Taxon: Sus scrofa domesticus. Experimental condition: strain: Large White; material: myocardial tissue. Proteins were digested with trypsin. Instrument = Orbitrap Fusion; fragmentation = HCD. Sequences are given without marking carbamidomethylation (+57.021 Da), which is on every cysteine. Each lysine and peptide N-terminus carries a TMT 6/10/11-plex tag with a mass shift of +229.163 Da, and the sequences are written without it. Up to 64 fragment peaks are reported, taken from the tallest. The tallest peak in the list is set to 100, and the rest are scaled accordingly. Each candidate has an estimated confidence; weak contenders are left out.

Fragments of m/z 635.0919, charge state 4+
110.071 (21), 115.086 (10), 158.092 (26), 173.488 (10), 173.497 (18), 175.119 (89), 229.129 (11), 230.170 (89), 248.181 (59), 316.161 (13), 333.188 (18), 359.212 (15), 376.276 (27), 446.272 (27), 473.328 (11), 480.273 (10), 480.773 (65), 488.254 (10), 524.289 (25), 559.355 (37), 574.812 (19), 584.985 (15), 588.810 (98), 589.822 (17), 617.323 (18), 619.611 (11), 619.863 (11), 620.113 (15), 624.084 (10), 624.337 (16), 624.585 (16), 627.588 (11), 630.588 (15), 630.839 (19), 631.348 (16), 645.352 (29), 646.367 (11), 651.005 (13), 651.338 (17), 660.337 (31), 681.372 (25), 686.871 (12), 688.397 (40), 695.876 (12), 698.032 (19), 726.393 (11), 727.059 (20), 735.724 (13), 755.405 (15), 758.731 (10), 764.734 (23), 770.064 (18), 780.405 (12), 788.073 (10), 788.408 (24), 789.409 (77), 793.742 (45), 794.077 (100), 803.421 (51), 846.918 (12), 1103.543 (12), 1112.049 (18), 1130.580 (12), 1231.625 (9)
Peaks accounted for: {"588.810": "b6 2+", "230.170": "tag ion", "175.119": "y1", "789.409": "y14 2+", "480.773": "b4 2+", "803.421": "y7", "688.397": "y6", "559.355": "y5", "660.337": "b13 3+", "645.352": "b7 2+", "446.272": "y4", "158.092": "y1-NH3", "681.372": "y12 2+", "524.289": "b5 2+", "788.408": "b17 3+", "764.734": "b16 3+", "698.032": "b14 3+", "630.839": "p-NH3 4+", "333.188": "y3", "617.323": "b12 3+", "630.588": "p-H2O 4+", "359.212": "b1", "735.724": "b15 3+", "316.161": "y3-NH3", "780.405": "y14-H2O 2+", "846.918": "y15 2+", "1130.580": "y10-NH3", "686.871": "b8-H2O 2+", "695.876": "b8 2+", "229.129": "y2-NH3", "488.254": "b2", "1231.625": "y11-NH3"}
Assignment: EEKDSEITSTRDELLSAR [near certain]
Modifications: only the fixed ones; Theoretical neutral mass: 2536.3386 Da; Error: -0.0 ppm; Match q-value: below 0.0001; Order not fixed by the main ion series: S9-R11